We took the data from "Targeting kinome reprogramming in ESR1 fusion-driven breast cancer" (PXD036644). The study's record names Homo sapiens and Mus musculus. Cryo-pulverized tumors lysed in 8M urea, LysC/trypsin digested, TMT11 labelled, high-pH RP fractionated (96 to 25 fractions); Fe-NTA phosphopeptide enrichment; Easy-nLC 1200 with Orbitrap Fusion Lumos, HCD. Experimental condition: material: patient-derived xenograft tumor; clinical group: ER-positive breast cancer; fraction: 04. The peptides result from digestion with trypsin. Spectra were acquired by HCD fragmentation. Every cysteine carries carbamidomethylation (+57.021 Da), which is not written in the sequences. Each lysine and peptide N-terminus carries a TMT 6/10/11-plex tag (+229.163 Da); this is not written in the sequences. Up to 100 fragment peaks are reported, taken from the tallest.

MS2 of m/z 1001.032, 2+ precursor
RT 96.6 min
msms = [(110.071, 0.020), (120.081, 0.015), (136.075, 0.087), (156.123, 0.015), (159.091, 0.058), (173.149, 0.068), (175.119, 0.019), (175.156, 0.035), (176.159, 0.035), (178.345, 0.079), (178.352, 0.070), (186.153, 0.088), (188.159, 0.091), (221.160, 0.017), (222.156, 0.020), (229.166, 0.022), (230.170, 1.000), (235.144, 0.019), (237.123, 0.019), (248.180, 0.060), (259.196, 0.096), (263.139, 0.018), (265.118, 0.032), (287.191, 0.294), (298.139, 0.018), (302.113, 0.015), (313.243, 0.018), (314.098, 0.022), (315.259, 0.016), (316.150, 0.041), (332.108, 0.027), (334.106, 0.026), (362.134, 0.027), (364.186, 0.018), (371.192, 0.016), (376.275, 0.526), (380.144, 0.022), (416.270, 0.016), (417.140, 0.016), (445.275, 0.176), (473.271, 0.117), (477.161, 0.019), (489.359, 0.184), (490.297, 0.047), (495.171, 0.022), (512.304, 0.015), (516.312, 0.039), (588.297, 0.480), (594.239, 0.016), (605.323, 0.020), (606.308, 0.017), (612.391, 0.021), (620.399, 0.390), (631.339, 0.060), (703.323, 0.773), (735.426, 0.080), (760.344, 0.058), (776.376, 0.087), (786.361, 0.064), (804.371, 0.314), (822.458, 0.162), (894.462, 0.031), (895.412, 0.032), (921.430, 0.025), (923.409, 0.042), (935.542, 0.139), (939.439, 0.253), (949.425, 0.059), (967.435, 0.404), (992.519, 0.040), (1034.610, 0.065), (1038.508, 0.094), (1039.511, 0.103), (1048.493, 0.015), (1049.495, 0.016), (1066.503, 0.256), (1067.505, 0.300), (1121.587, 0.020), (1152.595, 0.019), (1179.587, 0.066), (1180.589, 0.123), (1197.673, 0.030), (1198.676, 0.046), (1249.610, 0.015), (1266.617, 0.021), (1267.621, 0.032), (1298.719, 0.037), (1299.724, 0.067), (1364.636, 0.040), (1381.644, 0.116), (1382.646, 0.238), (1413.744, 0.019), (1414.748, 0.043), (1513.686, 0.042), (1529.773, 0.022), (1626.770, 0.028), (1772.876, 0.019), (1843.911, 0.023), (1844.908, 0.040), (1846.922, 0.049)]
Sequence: GWDDTYVLSDMLK, fairly high
Modifications: only the fixed ones
Formula: C85[13C]8H143N17[15N]2O27S
Share of listed intensity explained: 78%
Backbone bonds with an ion: 12 of 12
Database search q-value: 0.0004
Precursor neutral mass: 2000.049 Da
Ions assigned:
y1+: 376.28
y2+: 489.36
y3+: 620.40
y4+: 735.43
y5+: 822.46
y6+: 935.54
y7+: 1034.61
y8+: 1197.67
y9+: 1298.72
y10+: 1413.74
b1+: 287.19
b2+: 473.27
b3+: 588.30
b4+: 703.32
b5+: 804.37
b6+: 967.44
b7+: 1066.50
b8+: 1179.59
b9+: 1266.62
b10+: 1381.64
b5-H2O+: 786.36
b6-H2O+: 949.43
b7-H2O+: 1048.49
a1+: 259.20
a2+: 445.28
a5+: 776.38
a6+: 939.44
a7+: 1038.51
int. YV-CO: 235.14
int. TY-CO: 237.12
int. YV: 263.14
int. TY: 265.12
int. LSD-H2O: 298.14
int. WD: 302.11
int. DDT-H2O: 314.10
int. LSD: 316.15
int. DDT: 332.11
int. SDM: 334.11
int. DTY-H2O: 362.13
int. TYV: 364.19
int. DTY: 380.14
int. WDD: 417.14
int. DDTY: 495.17
imm. Y: 136.08
imm. W: 159.09
intact tag: 230.17
a7+ iso1: 1039.51
b7-H2O+ iso1: 1049.50
b7+ iso1: 1067.51
b9+ iso1: 1267.62